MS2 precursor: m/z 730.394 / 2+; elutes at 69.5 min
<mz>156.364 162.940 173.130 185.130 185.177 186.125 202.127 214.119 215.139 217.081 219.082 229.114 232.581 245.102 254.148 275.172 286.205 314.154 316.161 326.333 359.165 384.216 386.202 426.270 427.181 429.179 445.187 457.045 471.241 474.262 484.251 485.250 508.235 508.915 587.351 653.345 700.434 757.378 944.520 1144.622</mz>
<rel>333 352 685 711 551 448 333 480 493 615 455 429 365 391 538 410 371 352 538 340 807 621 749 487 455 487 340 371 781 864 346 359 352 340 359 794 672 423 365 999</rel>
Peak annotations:
275.17,y3 +AGK
474.26,y5 +AQ
587.35,y6 +I
700.43,y7 +L
1144.62,y11
185.13,b2 +LA
186.13,y2-H2O
386.20,y4-NH3
426.27,int LIAQ
471.24,int LDEL
First choice: LAMSLDELIAQAGK
Estimated probability: 0.99
PTMs: none | Molecular formula: C63H110N16O21S | Calculated monoisotopic mass: 1458.7752 Da | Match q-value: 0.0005 | From protein: RRM domain-containing protein (CHLRE_10g462250v5, A0A2K3DBZ4) | Location: 6-19 | Protein's organism: Chlamydomonas reinhardtii | Precursor neutral mass: 1458.773 Da | Order not fixed by the main ion series: L1-A2, S4-E7, A10-Q11, A12-K14

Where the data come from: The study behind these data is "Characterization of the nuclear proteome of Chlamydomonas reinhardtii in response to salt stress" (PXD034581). The biological material was derived from Chlamydomonas reinhardtii. The study examines how the green alga Chlamydomonas reinhardtii adapts to moderate salt stress, which raises neutral lipid content without slowing growth. Exponential-phase cultures were given 0.1 M NaCl or plain TAP medium for 24 hours, and the nuclear proteome was compared in three biological replicates per condition. Recorded for this sample: strain: CC-503 cw92 mt+; material: cells; extract: nuclear proteins; medium: TAP medium; time: 24 h. The proteins had been digested by trypsin. For these measurements the instrument was maXis.